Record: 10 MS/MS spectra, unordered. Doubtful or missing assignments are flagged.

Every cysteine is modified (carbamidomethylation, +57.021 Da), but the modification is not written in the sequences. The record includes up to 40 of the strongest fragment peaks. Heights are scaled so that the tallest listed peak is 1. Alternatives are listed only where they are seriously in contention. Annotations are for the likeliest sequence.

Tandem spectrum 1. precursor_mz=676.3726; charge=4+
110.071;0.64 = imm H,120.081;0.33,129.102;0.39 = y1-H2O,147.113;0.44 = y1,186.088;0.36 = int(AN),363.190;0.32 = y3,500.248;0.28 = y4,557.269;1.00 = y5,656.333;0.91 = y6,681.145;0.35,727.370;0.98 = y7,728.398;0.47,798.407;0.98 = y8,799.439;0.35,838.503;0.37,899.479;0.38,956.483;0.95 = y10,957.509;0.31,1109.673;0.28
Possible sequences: {"DDIERGRLPLLLVANAGTAAVGHTDK": "fairly confident"}
Calculated mass: 2701.4511 Da
Neutral mass: 2701.461 Da

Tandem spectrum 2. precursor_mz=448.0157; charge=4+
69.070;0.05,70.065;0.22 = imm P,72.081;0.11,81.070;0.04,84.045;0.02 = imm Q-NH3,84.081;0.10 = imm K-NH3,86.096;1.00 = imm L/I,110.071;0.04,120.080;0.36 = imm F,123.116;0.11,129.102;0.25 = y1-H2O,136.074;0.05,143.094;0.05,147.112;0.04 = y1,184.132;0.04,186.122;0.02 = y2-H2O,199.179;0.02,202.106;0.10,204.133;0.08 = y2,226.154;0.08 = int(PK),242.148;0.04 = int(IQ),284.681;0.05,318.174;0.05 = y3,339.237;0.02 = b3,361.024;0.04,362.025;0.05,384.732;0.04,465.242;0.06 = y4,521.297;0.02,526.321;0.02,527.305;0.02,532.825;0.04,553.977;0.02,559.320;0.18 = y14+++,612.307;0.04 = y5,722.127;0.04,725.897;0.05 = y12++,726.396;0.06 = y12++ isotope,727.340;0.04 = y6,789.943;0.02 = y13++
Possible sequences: {"IPKIQKLLQDFFNGK": "fairly confident"}
Calculated mass: 1788.0298 Da
Neutral mass: 1788.034 Da

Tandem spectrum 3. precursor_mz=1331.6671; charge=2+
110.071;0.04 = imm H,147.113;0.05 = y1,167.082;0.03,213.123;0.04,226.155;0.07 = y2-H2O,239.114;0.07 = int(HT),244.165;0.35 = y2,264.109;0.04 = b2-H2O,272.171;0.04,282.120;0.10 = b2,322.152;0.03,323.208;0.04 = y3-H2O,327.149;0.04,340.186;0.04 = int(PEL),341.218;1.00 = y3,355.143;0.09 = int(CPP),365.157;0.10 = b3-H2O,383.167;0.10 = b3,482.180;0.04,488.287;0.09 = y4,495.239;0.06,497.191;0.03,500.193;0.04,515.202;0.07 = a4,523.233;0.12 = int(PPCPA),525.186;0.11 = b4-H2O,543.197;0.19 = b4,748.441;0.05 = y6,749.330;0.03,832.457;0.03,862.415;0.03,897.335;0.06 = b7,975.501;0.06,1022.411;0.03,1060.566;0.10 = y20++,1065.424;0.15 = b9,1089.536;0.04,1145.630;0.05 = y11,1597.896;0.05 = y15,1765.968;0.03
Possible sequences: {"(carb)-THTCPPCPAPELLGGPSVFLFPPK": "fairly confident"}
Calculated mass: 2661.3084 Da
Neutral mass: 2661.320 Da

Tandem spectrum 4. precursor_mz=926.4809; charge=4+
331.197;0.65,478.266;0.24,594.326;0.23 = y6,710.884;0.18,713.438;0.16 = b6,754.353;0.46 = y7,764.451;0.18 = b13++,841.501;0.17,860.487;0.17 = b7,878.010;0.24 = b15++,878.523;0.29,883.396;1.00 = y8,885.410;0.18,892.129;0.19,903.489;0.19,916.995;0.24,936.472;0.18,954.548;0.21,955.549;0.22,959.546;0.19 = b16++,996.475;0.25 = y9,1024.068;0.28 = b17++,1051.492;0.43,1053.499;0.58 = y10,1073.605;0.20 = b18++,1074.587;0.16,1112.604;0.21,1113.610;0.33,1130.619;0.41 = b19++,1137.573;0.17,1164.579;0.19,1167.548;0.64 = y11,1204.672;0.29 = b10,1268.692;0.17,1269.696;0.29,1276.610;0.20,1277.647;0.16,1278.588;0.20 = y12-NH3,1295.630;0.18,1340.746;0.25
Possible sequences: {"LNKPFLFDTKPLIVQYEVNFQNGIECGGAYVK selected as M+1": "fairly confident"}
Calculated mass: 3700.8963 Da
Neutral mass: 3701.894 Da (M+1 peak)

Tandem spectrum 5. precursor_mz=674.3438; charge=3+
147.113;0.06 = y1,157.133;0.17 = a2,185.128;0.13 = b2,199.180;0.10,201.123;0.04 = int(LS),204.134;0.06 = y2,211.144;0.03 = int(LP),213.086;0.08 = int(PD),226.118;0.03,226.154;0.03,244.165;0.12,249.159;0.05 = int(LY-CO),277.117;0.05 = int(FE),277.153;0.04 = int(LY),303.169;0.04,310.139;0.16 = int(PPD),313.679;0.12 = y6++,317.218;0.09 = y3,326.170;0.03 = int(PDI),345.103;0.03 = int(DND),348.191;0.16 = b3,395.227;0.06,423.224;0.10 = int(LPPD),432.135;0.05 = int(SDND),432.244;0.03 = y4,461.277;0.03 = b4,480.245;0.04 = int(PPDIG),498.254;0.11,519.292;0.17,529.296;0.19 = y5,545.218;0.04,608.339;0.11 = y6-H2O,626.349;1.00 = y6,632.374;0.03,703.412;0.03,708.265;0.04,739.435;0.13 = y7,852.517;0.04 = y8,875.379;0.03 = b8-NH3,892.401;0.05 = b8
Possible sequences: {"ALYLSDNDFEILPPDIGK selected as M+1": "fairly confident"}
Calculated mass: 2019.0201 Da
Neutral mass: 2020.010 Da (M+1 peak)

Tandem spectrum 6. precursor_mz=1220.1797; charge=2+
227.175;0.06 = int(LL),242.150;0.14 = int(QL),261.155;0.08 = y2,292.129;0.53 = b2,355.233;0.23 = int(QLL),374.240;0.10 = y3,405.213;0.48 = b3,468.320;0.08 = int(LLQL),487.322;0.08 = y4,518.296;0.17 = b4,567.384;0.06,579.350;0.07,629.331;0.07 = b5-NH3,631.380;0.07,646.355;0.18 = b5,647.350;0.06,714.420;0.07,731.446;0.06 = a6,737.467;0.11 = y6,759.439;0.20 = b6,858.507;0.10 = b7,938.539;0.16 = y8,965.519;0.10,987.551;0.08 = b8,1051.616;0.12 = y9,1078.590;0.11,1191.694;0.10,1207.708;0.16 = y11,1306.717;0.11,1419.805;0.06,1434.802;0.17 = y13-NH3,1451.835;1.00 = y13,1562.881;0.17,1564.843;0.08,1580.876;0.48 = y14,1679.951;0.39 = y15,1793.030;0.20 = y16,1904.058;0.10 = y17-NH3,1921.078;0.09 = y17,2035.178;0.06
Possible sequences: {"YQLLQLVEPFGVISNHLILNK selected as M+1": "fairly confident"}
Calculated mass: 2437.3733 Da
Neutral mass: 2438.345 Da (M+1 peak)

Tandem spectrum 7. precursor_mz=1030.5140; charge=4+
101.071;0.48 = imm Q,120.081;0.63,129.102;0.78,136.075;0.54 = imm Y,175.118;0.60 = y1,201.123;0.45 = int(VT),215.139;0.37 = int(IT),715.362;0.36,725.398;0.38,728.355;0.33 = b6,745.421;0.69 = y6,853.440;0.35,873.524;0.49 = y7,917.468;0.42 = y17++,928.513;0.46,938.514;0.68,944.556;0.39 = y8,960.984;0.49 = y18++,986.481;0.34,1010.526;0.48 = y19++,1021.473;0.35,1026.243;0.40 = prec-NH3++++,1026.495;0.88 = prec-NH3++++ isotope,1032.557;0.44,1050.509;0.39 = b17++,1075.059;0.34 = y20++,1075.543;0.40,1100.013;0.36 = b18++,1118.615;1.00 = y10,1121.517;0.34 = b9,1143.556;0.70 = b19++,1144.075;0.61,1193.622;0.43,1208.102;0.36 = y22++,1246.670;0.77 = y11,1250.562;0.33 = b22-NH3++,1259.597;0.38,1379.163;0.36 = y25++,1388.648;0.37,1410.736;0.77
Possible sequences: {"KDIENQYETQITQIEHEVSSSGQEVQSSAKEVTQLR": "fairly confident"}
Calculated mass: 4118.0040 Da
Neutral mass: 4118.027 Da

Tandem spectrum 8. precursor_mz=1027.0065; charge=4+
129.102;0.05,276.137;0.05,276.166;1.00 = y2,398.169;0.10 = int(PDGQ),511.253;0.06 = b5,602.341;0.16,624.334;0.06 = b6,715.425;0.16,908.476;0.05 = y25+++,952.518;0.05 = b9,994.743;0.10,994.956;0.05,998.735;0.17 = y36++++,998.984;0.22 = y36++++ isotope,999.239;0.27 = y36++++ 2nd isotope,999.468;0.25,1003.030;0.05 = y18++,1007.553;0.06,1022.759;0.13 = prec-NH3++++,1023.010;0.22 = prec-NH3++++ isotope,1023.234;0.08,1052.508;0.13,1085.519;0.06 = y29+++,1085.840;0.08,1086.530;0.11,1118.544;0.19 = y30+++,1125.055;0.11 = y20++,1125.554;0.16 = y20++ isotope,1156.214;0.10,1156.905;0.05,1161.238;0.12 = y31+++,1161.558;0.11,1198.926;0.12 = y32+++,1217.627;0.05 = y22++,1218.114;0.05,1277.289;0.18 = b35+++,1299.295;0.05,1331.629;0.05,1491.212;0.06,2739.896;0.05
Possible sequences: {"LPDGQLQVTWEDSTTGKEDTGTFDTVLWAIGRVPDTR": "fairly confident"}
Calculated mass: 4104.0076 Da
Neutral mass: 4103.997 Da

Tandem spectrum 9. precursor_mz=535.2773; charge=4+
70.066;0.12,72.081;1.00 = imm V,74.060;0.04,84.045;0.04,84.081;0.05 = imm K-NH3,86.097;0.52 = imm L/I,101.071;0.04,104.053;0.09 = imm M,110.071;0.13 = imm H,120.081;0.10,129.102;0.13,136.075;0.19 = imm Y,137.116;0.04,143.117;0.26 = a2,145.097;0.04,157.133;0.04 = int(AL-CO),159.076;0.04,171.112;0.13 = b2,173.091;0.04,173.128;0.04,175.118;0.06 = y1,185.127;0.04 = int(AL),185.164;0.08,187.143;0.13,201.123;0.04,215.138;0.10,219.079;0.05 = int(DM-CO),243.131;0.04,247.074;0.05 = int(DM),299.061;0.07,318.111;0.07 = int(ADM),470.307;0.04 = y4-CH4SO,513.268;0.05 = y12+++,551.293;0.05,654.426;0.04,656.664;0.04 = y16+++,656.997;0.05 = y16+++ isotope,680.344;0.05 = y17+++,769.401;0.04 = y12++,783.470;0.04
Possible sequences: {"VADMALHYANKYNIM(ox)LVR": "tentative"}
Neutral mass: 2137.080 Da

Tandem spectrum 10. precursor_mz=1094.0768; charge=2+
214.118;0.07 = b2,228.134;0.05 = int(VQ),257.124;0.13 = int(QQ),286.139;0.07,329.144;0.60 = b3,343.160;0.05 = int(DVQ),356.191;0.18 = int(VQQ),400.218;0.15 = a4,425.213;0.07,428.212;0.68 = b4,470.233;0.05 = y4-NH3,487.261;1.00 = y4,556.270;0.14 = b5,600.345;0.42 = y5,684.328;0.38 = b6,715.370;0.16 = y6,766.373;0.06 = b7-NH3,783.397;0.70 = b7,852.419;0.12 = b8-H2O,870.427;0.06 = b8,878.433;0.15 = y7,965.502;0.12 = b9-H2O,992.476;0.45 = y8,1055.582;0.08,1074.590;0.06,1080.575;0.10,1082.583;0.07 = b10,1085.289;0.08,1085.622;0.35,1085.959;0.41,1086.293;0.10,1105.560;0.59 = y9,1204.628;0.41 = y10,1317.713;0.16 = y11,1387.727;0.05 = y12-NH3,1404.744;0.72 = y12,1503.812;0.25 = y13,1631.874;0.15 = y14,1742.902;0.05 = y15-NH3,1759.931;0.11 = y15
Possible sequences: {"(carb)-GIDVQQVSLVINYDLPTNR": "confident"}
Calculated mass: 2186.1331 Da
Neutral mass: 2186.139 Da

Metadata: The material is from Homo sapiens. Digestion protease: trypsin. Peptide fragmentation: HCD.